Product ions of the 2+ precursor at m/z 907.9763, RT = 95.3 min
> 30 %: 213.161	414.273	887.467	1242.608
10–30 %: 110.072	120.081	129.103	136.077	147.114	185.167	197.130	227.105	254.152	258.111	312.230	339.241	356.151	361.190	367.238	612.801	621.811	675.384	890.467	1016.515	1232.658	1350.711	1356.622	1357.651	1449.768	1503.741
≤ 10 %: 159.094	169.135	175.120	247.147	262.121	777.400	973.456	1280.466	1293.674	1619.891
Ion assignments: 120.081 Imm-F; 129.103 y1-H2O; 147.114 y1; 185.167 a2; 213.161 b2; 227.105 internal PE; 247.147 internal VF; 262.121 internal FN; 312.230 b3; 356.151 internal PEE; 361.190 internal VFN; 414.273 y4; 612.801 y12-H2O 2+; 621.811 y12 2+; 675.384 y7; 887.467 y9; 1016.515 y10; 1242.608 y12; 1503.741 y14
Top candidate: VLVFNPEEPDGGFPGLK
How sure: secure, 99%
Modifications: none
Chemical formula: C85H127N19O25
Theoretical neutral mass: 1813.9251 Da
Precursor error: +7.2 ppm
Explained intensity: 66%
Bonds covered: 8 of 16
Protein match: Kinesin-like protein KIF18B (KIF18B, Q86Y91)
Position in protein: 37-53
Precursor neutral mass: 1813.938 Da

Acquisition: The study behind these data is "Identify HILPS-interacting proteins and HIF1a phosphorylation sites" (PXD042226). Organism(s): Homo sapiens. Protease used: trypsin. How were the spectra acquired? On Q Exactive, using HCD.